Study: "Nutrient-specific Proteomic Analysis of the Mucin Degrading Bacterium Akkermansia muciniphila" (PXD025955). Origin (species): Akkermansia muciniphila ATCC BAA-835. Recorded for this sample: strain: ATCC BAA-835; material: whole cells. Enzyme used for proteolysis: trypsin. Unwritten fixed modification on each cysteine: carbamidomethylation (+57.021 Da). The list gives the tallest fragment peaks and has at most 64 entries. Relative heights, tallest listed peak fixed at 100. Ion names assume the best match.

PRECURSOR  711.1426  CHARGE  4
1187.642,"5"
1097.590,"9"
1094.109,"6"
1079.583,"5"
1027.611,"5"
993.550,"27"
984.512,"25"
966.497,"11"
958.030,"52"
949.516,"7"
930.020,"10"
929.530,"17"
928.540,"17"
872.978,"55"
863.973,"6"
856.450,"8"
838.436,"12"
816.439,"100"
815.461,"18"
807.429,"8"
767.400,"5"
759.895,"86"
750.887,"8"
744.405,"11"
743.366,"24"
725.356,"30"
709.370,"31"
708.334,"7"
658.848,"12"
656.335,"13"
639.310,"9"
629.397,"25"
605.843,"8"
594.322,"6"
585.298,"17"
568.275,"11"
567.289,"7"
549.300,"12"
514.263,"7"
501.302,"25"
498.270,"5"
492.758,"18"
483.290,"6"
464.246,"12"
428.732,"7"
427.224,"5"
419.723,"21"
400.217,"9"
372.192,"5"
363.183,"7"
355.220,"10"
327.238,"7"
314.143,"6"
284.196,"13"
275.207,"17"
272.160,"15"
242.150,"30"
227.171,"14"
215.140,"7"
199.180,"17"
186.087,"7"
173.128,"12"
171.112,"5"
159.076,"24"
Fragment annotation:
- y2 +KK, 275.207
- y4 +PE, 501.302
- y5 +K, 629.397
- y7 +AD, 815.461
- y8 +I, 928.540
- y9 +V, 1027.611
- y10 +C, 1187.642
- y10^2, 594.322
- y11^2 +E, 658.848
- y12^2 +T, 709.370
- y13^2 +T, 759.895
- y14^2 +L, 816.439
- y15^2 +L, 872.978
- y17^2 +GL, 958.030
- y18^2 +A, 993.550
- b2 +SA, 159.076
- b3 +L, 272.160
- b4 +Q, 400.217
- b5 +N, 514.263
- b6 +A, 585.298
- b7 +A, 656.335
- b8 +S, 743.366
- b9 +I, 856.450
- b11 +AG, 984.512
- b12 +L, 1097.590
- y4-H2O, 483.290
- y4-H2O^2, 242.150
- y13-H2O^2, 750.887
- y14-H2O^2, 807.429
- y15-H2O^2, 863.973
- y17-NH3^2, 949.516
- b6-H2O, 567.289
- b6-NH3, 568.275
- b7-NH3, 639.310
- b8-H2O, 725.356
- b9-H2O, 838.436
- b11-H2O, 966.497
- b12-H2O, 1079.583
- GL internal, 171.112
- NA internal, 186.087
- LT internal, 215.140
- GLL internal, 284.196
- QNA internal, 314.143
ID: SALQNAASIAGLLLTTECVIADKPEKK (near certain)
Modifications: only the fixed ones; Calculated mass: 2840.5317 Da; Precursor mass error: +3.4 ppm; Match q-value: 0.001; From protein: Chaperonin GroEL (groEL, B2UKV8); Location: 501-527; Species: Akkermansia muciniphila; Neutral mass: 2840.541 Da; Order not fixed by the main ion series: S1-A2, A21-D22, P24-E25